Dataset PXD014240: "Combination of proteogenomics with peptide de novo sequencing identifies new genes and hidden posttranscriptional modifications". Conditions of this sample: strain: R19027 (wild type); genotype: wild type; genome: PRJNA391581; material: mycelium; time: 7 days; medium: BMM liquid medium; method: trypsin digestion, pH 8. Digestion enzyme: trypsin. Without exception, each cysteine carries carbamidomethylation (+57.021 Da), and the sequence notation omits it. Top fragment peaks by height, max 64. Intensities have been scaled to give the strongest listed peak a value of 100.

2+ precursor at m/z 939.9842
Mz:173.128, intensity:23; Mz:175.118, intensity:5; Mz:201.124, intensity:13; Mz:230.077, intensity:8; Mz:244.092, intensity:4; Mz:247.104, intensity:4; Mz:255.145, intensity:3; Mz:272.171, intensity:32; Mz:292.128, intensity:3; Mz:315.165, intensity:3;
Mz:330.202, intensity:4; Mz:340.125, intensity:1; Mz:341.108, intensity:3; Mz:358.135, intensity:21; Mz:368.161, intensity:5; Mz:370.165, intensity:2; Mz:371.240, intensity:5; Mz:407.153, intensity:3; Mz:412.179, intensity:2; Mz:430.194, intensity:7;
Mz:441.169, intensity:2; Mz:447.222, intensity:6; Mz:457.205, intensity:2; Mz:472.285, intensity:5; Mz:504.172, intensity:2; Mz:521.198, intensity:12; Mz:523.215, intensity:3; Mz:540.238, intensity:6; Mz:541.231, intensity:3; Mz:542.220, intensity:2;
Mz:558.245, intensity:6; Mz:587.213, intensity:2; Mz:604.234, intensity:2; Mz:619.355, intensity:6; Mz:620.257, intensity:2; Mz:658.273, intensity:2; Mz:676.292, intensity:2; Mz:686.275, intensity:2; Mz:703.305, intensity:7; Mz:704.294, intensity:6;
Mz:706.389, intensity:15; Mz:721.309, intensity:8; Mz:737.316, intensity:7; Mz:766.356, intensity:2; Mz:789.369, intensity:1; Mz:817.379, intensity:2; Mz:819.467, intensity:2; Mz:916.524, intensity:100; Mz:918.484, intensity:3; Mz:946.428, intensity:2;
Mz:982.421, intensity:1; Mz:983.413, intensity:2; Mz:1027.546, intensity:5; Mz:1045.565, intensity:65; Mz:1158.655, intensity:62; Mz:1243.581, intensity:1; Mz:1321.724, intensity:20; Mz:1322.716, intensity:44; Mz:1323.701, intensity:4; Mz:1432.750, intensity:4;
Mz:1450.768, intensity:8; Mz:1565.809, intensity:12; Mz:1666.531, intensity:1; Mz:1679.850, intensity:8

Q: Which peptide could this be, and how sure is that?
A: TVNDQYIEPISFTVPR (prob. 99%)

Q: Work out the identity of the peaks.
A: 916.524 is y8; 1045.565 is y9; 1158.655 is y10; 272.171 is y2; 173.128 is a2; 358.135 is int(NDQ); 1321.724 is y11; 706.389 is y6; 201.124 is b2; 521.198 is int(NDQY); 230.077 is int(ND); 721.309 is b6; 703.305 is b6-H2O; 430.194 is b4; 704.294 is b6-NH3; 619.355 is y5; 558.245 is b5; 540.238 is b5-H2O; 175.118 is y1; 371.240 is y3; 1027.546 is y9-H2O; 472.285 is y4; 244.092 is int(DQ); 1432.750 is y12-NH3; 315.165 is b3; 407.153 is int(DQY); 292.128 is int(QY); 541.231 is b5-NH3; 255.145 is y2-NH3; 819.467 is y7; 817.379 is b7-NH3; 412.179 is b4-H2O; 946.428 is b8-NH3; 457.205 is int(VNDQ); 1243.581 is b11-NH3

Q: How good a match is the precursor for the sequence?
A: Theoretical m/z 939.9834; mass error +0.8 ppm.